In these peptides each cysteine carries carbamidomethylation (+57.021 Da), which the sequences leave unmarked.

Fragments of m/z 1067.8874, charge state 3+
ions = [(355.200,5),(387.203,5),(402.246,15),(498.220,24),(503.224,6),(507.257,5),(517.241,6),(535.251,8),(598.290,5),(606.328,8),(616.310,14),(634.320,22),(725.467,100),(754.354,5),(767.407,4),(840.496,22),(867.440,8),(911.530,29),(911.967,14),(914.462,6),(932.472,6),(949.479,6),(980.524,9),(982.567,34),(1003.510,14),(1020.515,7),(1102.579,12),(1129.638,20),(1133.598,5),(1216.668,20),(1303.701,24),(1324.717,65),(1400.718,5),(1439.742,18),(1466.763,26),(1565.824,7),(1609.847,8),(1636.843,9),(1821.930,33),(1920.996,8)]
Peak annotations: 387.203 (internal PFAA), 402.246 (y(4)), 507.257 (a(6)), 517.241 (b(6)-H2O), 535.251 (b(6)), 606.328 (a(7)), 616.310 (b(7)-H2O), 634.320 (b(7)), 725.467 (y(7)), 840.496 (y(8)), 911.530 (y(9)), 949.479 (b(10)), 982.567 (y(10)), 1020.515 (b(11)), 1129.638 (y(11)), 1133.598 (b(12)), 1216.668 (y(12)), 1303.701 (y(13)), 1466.763 (y(14)), 1565.824 (y(15))
Top hit: GLSGGYVPFAALTTTEAVYSSFAADPLIGGLR, probability 90%
Formula: C147H225N35O45; Precursor error: +0.3 ppm; Matched intensity: 59%; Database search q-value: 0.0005; Protein match: L-Lysine-8-amino-7-oxononanoate aminotransferase (bioK, A0ABY3ZE00); Position in protein: 294-325; Residues the ladder does not order: G1-Y6, P8-A10, T13-A17, P26-I28, G29-R32

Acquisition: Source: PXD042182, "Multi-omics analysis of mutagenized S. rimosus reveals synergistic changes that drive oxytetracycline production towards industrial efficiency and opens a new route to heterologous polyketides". Source species: Streptomyces rimosus subsp. rimosus. Sample conditions: material: cells. Protease for the digest: trypsin. Which instrument? Q Exactive HF. Fragment peaks have been charge-reduced to 1+ wherever their charge could be determined.